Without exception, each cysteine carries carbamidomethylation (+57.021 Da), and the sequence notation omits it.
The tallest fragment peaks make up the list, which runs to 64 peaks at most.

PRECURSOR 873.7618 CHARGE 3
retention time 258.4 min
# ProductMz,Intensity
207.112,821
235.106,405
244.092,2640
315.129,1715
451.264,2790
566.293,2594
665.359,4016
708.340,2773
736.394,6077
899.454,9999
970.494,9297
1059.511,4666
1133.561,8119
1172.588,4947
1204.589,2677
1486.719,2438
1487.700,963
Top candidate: VDMLDRESLINEAYAYAVDLYR
Probability correct: 0.90
Modified residues: none
Explained intensity: 99%
Organism: Pseudomonas putida
Observed mass: 2618.264 Da
Residues whose order the peaks leave open: V1-L9, N11-E12, L20-R22
Fragment ions: {"451.264": "y3", "566.293": "y4", "665.359": "y5", "736.394": "y6", "899.454": "y7", "970.494": "y8", "1133.561": "y9", "1204.589": "y10", "1059.511": "b9", "1172.588": "b10", "708.340": "b12²⁺", "1486.719": "b13", "207.112": "int AY-CO", "235.106": "int AY", "244.092": "int NE", "315.129": "int NEA"}

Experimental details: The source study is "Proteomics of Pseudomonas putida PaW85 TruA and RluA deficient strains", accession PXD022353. The sample was sourced from Pseudomonas putida KT2440. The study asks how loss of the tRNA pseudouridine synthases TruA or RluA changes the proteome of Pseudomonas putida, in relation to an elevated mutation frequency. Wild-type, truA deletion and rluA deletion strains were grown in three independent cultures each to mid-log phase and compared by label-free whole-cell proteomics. Sample details: strain: PaW85 (KT2440 isogenic); material: whole cells; genotype: rluA deletion; medium: M9 glucose + casamino acids; time: mid-log phase. Protease: trypsin. The measurements were made on LTQ Orbitrap XL.